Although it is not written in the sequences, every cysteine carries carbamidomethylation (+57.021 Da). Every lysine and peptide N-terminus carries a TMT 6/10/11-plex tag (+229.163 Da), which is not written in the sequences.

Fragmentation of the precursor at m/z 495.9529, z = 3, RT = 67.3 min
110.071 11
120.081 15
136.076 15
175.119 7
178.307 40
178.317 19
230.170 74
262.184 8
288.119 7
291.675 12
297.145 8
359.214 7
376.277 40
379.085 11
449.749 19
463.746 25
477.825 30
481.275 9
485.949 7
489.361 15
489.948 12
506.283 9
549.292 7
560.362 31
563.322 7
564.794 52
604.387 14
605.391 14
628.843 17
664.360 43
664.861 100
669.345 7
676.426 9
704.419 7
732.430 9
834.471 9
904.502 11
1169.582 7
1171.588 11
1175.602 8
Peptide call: none found
Precursor neutral mass: 1484.837 Da

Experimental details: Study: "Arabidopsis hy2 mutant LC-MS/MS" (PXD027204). Species sampled: Arabidopsis thaliana. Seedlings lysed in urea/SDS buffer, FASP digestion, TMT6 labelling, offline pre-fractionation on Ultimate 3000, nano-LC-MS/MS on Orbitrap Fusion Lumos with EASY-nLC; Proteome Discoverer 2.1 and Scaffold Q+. Recorded for this sample: strain: Col-4; material: seedlings; genotype: wild type; medium: half-strength Murashige and Skoog, 1% sucrose, agar; fraction: 5. For digestion, trypsin was used. Tandem mass spectra were obtained on Orbitrap Fusion Lumos by means of HCD fragmentation.